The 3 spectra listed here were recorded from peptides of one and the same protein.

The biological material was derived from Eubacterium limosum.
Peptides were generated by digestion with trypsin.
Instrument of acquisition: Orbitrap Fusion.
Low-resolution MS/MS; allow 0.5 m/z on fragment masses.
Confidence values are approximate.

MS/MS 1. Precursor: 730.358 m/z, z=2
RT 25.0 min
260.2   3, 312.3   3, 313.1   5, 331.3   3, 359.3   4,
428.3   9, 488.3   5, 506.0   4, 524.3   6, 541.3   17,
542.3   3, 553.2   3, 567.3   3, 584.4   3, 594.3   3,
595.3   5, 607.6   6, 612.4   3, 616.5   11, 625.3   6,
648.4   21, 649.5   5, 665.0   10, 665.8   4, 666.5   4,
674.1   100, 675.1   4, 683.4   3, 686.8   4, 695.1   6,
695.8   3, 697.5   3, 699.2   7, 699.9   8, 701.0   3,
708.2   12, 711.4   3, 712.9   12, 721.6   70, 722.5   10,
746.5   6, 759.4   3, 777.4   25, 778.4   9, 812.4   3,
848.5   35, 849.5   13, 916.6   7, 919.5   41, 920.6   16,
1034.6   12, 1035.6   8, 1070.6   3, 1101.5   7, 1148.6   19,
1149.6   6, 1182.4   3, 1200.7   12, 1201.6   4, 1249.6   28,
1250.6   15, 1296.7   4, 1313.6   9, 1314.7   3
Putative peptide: LPTNDAAEC(cam)EVIK (confidence 99%)
Explained peaks: 260.2 (y_2) | 359.3 (y_3) | 488.3 (y_4) | 648.4 (y_5) | 777.4 (y_6) | 848.5 (y_7) | 919.5 (y_8) | 1034.6 (y_9) | 1148.6 (y_10) | 1249.6 (y_11) | 674.1 (y_12++) | 312.3 (b_3) | 541.3 (b_5) | 612.4 (b_6) | 683.4 (b_7) | 812.4 (b_8) | 1101.5 (b_10) | 1200.7 (b_11) | 1313.6 (b_12) | 759.4 (y_6-H2O) | 616.5 (y_11-H2O++) | 665.0 (y_12-H2O++) | 524.3 (b_5-NH3) | 594.3 (b_6-H2O) | 595.3 (b_6-NH3) | 666.5 (b_7-NH3) | 1296.7 (b_12-NH3) | 584.4 (a_6) | 721.6 (precursor-H2O++) | 542.3 (b_5 isotope) | 649.5 (y_5 isotope) | 778.4 (y_6 isotope) | 849.5 (y_7 isotope) | 920.6 (y_8 isotope) | 1035.6 (y_9 isotope) | 1149.6 (y_10 isotope) | 1201.6 (b_11 isotope) | 1250.6 (y_11 isotope) | 1314.7 (b_12 isotope)

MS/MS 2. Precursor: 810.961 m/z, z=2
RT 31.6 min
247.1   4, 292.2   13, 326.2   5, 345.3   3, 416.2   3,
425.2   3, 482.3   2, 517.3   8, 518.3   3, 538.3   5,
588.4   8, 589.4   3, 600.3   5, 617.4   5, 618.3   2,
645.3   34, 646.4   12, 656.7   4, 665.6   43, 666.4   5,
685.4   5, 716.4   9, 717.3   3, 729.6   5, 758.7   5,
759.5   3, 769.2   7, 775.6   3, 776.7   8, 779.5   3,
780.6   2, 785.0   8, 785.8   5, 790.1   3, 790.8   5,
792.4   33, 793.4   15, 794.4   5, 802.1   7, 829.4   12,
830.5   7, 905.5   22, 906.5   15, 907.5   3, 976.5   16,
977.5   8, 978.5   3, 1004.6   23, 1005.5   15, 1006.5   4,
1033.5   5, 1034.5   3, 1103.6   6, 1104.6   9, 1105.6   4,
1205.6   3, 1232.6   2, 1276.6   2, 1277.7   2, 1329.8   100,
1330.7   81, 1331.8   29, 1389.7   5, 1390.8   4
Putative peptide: YKPEVVLFGATAIGR (confidence 99%)
Explained peaks: 345.3 (y_3) | 416.2 (y_4) | 517.3 (y_5) | 588.4 (y_6) | 645.3 (y_7) | 792.4 (y_8) | 905.5 (y_9) | 1004.6 (y_10) | 1103.6 (y_11) | 1232.6 (y_12) | 1329.8 (y_13) | 665.6 (y_13++) | 729.6 (y_14++) | 292.2 (b_2) | 617.4 (b_5) | 716.4 (b_6) | 829.4 (b_7) | 976.5 (b_8) | 1033.5 (b_9) | 1104.6 (b_10) | 1205.6 (b_11) | 1276.6 (b_12) | 1389.7 (b_13) | 600.3 (b_5-NH3) | 802.1 (precursor-H2O++) | 618.3 (b_5 isotope) | 646.4 (y_7 isotope) | 717.3 (b_6 isotope) | 793.4 (y_8 isotope) | 830.5 (b_7 isotope) | 906.5 (y_9 isotope) | 977.5 (b_8 isotope) | 1005.5 (y_10 isotope) | 1034.5 (b_9 isotope) | 1105.6 (b_10 isotope) | 1277.7 (b_12 isotope) | 1330.7 (y_13 isotope) | 1390.8 (b_13 isotope)

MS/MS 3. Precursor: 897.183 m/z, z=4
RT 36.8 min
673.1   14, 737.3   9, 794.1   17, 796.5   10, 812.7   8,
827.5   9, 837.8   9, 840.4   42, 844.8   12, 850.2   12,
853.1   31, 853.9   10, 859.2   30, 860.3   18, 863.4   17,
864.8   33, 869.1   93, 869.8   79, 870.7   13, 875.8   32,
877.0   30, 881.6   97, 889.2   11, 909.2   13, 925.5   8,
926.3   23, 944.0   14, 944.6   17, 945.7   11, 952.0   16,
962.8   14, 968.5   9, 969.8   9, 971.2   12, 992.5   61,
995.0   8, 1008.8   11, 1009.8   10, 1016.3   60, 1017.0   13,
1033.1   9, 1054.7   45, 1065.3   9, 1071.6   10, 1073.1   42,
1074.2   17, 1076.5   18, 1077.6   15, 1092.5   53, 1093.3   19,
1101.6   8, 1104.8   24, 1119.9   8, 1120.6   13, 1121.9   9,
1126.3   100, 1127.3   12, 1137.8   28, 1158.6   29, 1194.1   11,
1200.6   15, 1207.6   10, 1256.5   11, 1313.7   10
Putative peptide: LPTNDAAEC(cam)EVIKEEVAGLSDHMNVEVM(ox)EIVK (confidence 98%)
Explained peaks: 863.4 (y_7) | 1076.5 (y_9) | 1207.6 (y_10) | 944.0 (y_17++) | 1008.8 (y_18++) | 1073.1 (y_19++) | 992.5 (y_26+++) | 1092.5 (y_29+++) | 1126.3 (y_30+++) | 1101.6 (b_10) | 1200.6 (b_11) | 1313.7 (b_12) | 875.8 (b_24+++) | 1119.9 (y_30-H2O+++) | 1077.6 (y_9 isotope)

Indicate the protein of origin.
Electron transfer flavoprotein subunit alpha (B2M23_01170, A0A0U3GD27).

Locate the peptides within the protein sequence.
YKPEVVLFGATAIGR (93-107), LPTNDAAECEVIK (172-184), LPTNDAAECEVIKEEVAGLSDHMNVEVMEIVK (172-203).

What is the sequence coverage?
That is 47 of 336 residues, so 14%.